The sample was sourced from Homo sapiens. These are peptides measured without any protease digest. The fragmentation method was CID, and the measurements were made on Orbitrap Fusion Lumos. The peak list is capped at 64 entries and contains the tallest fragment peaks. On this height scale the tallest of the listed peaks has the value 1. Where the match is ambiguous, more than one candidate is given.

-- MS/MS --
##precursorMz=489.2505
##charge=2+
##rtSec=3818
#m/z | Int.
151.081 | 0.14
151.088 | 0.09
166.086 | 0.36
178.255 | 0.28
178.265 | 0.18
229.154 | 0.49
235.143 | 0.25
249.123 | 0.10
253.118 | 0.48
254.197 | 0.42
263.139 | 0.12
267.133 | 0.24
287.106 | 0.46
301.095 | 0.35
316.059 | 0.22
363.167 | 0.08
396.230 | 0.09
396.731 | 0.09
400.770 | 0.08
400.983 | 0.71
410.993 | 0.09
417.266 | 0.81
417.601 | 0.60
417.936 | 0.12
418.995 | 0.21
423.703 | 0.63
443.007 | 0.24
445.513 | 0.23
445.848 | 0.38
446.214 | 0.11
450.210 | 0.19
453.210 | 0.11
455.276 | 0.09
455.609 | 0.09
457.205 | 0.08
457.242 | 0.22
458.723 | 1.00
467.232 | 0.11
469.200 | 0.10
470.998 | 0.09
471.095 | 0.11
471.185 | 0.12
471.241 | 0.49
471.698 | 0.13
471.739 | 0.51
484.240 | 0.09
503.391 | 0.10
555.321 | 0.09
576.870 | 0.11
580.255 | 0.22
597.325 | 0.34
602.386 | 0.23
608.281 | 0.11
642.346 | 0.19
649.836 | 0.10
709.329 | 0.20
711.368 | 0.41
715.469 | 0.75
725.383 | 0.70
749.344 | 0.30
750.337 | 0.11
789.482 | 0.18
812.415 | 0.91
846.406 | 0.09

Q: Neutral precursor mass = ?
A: The m/z less the proton mass (1.00728), all multiplied by 2, is 976.486 Da.

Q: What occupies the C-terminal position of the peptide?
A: That is phenylalanine (F).

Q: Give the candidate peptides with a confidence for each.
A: LPSGELNTF - fairly confident

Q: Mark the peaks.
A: 166.086: y1 | 267.133: y2 | 484.240: b5 | 597.325: b6 | 711.368: b7 | 812.415: b8 | 249.123: y2-H2O | 363.167: y3-H2O | 749.344: y7-H2O | 750.337: y7-NH3 | 846.406: y8-H2O

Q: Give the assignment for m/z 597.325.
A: The ion b6 gives the peak at m/z 597.325; it corresponds to the first 6 residues (LPSGEL), charge 1+.

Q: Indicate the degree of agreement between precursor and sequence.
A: Compared with the calculated m/z (489.2506), the error amounts to -0.1 ppm.

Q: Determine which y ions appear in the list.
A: y1 and y2.